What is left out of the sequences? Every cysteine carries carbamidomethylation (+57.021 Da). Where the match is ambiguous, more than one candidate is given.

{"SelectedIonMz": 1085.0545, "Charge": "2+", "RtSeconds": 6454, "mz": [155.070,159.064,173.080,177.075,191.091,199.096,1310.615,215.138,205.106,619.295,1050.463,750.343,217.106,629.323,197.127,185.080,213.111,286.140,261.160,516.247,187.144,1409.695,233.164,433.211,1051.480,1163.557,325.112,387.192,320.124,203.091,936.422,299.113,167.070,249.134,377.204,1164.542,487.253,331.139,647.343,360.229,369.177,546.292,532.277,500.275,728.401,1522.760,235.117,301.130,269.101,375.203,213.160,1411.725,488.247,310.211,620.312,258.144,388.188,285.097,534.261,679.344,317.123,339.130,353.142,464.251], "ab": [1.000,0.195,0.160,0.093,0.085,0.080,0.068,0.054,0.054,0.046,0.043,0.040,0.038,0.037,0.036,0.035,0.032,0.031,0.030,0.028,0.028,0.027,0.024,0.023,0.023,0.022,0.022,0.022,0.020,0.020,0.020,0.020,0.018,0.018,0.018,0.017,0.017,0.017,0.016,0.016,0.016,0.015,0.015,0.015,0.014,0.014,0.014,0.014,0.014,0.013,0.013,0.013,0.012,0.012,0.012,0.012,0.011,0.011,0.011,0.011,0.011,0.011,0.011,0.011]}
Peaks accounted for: y3+ 377.204; y5+ 619.295; y6+ 750.343; y7+ 936.422; y8+ 1050.463; y9+ 1163.557; y10+ 1310.615; y11+ 1409.695; y12+ 1522.760; b2+ 215.138; b5+ 500.275; b6+ 647.343; y2-H2O+ 258.144; y4-H2O+ 487.253; b2-H2O+ 197.127; b3-H2O+ 310.211; b6-H2O+ 629.323; a2+ 187.144
Peptide matches:
- ITLGDFLVFINWMNQTEK (almost certain, 99%)
Mods: none
Formula: C101H153N23O28S
Theoretical neutral mass: 2168.0976 Da
Matched intensity: 18%
Precursor neutral mass: 2168.094 Da

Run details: The sample material stems from Nitrospira moscoviensis. Deep discovery proteomics of the nitrite-oxidizing bacterium Nitrospira moscoviensis grown on nitrite in a membrane bioreactor, to confirm expression of a genome-scale metabolic model. A soluble/whole-cell protein digest was split into 8 high pH reversed-phase fractions, and a membrane protein fraction was digested with five protease schemes; each was injected in duplicate. Sample conditions: run type: fraction series; strain: M-1; genome: NZ_CP011801.1; material: cells; medium: NOB mineral salts medium with nitrite; setting: membrane bioreactor, steady state; extract: soluble protein fraction, high pH reversed-phase fractionated; fraction: high pH fraction 8. Protease used: trypsin. Spectrometer: Q Exactive.